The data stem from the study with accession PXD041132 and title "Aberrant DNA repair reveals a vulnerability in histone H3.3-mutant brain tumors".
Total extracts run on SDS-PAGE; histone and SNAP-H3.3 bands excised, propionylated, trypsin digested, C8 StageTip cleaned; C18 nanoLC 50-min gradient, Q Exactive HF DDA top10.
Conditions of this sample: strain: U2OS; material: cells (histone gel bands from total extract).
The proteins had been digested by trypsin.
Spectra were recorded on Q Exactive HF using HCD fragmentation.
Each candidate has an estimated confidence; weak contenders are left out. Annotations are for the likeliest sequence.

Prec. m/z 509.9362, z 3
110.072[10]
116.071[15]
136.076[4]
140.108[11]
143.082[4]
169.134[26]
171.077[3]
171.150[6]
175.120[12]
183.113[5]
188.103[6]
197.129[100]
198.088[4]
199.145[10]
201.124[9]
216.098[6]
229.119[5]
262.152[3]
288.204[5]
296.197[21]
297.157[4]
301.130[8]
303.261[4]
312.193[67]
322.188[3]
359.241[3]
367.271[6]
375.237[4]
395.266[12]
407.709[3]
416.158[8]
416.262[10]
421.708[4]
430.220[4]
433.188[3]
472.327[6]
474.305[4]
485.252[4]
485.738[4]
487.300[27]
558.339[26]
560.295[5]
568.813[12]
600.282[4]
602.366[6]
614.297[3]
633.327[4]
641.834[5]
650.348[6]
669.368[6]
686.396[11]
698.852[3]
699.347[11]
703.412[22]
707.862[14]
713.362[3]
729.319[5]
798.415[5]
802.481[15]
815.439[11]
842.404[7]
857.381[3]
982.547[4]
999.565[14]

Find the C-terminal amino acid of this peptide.
R, arginine.

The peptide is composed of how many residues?
The peptide has 12 residues.

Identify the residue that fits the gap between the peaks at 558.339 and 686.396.
gap=128.057; residue=glutamine (Q); residue mass=128.059

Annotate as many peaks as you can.
110.072 -> immonium H | 136.076 -> immonium Y | 175.120 -> y1 | 201.124 -> a2 | 229.119 -> b2 | 288.204 -> y2 | 416.158 -> internal-DYH | 416.262 -> y3 | 421.708 -> b6++ | 485.252 -> internal-YHK(prop) | 485.738 -> b7++ | 487.300 -> y4 | 558.339 -> y5 | 560.295 -> y9-NH3++ | 568.813 -> y9++ | 600.282 -> internal-DYHK(prop) | 614.297 -> internal-YHK(prop)E | 641.834 -> y10-NH3++ | 650.348 -> y10++ | 669.368 -> y6-NH3 | 686.396 -> y6 | 698.852 -> y11-H2O++ | 699.347 -> y11-NH3++ | 707.862 -> y11++ | 713.362 -> b5 | 798.415 -> y7-NH3 | 815.439 -> y7 | 842.404 -> b6 | 982.547 -> y8-NH3 | 999.565 -> y8

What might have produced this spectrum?
LDYHK(prop)EQAAQLR 90%